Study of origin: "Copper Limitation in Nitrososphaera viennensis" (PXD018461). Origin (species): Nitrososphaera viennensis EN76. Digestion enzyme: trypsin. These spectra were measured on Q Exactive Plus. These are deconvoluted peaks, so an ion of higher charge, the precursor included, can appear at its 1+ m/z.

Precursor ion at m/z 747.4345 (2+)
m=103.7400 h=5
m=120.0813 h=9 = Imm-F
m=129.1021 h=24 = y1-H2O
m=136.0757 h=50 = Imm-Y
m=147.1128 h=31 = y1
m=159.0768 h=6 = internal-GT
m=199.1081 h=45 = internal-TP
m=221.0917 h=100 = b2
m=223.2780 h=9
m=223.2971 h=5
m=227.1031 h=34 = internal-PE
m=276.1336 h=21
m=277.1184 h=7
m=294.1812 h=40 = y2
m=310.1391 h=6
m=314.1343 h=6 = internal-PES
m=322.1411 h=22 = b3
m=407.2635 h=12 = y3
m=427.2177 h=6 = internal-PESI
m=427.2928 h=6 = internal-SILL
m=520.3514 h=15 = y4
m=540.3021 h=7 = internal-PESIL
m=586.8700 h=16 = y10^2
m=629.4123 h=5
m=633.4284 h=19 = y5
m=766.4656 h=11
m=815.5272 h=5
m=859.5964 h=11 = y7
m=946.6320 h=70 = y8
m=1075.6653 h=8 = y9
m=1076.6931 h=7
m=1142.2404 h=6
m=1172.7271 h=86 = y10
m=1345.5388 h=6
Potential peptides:
1. YGTPESILLLLFK	99%
Elemental formula: C73H116N14O19
Precursor mass error: +0.2 ppm
Intensity explained: 87%
Backbone bonds with an ion: 10 of 12
Species: Nitrososphaera viennensis
Order taken from the database: Y1-G2